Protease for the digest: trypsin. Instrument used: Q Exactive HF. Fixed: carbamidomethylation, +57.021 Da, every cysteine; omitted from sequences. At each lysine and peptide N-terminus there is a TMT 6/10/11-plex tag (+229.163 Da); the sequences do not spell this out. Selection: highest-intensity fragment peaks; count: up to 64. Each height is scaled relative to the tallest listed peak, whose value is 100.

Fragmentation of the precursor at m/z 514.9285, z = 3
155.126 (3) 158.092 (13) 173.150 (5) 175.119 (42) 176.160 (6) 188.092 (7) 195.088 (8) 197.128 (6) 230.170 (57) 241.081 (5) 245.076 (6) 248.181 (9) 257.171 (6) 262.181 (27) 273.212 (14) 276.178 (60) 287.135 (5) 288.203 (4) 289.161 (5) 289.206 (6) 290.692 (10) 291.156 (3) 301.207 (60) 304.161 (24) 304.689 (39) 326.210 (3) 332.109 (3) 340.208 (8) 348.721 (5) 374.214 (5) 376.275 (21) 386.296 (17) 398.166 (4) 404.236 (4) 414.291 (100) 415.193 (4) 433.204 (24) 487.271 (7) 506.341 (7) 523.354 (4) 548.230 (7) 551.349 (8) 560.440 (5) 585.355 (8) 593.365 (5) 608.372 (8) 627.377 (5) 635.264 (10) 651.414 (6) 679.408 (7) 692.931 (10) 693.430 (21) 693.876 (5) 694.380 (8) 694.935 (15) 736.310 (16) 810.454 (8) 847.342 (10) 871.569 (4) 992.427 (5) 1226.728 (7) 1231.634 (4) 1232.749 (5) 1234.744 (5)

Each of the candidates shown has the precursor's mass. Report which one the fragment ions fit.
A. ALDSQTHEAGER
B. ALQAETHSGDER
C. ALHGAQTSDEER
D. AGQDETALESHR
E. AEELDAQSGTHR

C: ALHGAQTSDEER.

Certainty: 99%
Annotation: 158.092 y1-NH3, 175.119 y1, 195.088 int(HG), 230.170 tag ion, 245.076 int(DE), 273.212 a1, 276.178 b3++, 287.135 y2-NH3, 301.207 b1, 304.161 y2, 304.689 b4++, 332.109 int(SDE), 340.208 b5++, 386.296 a2, 404.236 b6++, 414.291 b2, 415.193 y3-H2O, 433.204 y3, 523.354 a3, 548.230 y4, 551.349 b3, 608.372 b4, 635.264 y5, 651.414 a5, 679.408 b5, 736.310 y6, 847.342 y7-NH3, 992.427 y9